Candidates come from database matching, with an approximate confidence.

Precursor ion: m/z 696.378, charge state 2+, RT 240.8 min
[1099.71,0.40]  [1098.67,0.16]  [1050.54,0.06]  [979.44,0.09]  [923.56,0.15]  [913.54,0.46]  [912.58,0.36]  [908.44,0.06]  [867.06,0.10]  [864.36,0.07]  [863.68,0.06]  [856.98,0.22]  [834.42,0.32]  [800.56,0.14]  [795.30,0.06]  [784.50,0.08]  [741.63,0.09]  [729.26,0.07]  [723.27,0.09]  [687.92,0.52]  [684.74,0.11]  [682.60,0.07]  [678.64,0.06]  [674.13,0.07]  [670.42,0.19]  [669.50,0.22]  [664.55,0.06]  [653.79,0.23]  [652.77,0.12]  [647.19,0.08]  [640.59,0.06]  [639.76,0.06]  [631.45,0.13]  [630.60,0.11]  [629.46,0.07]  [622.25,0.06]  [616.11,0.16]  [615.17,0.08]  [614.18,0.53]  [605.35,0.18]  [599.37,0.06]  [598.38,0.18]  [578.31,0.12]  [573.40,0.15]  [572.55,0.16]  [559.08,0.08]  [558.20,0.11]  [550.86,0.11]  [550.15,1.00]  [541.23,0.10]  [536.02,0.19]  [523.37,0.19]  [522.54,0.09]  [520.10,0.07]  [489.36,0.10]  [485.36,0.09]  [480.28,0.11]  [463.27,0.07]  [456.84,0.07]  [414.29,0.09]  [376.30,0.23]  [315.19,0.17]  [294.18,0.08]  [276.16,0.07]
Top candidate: [TMT6plex]-LAALADQWQF
Assignment confidence: 0.99
Modified residues: a TMT 6/10/11-plex tag on the N-terminus; Chemical formula: C63[13C]4H99N14[15N]O17; Calculated monoisotopic mass: 1390.7448 Da; Intensity explained: 19%; Bond coverage: 7 of 9; Precursor neutral mass: 1390.741 Da; Stretches of unproven order: L1-A2, Q9-F10
Explained peaks: 276.16: y2-18 | 294.18: y2 | 315.19: a1 | 414.29: b2 | 463.27: y3-17 | 480.28: y3 | 485.36: b3 | 598.38: b4 | 599.37: b4 iso1 | 669.50: b5 | 723.27: y5 | 784.50: b6 | 912.58: b7 | 1098.67: b8

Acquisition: The sample was obtained from Rattus norvegicus. Recorded for this sample: strain: Han Wistar (RjHan:WI); time: 12 weeks on diet; diet: CDAA and CSAA animals mixed in one TMT plex. The peptides come from proteins digested with trypsin. Data were collected with CID fragmentation on Orbitrap Fusion Lumos. Fragment masses are of low resolution, good to about 0.5 m/z.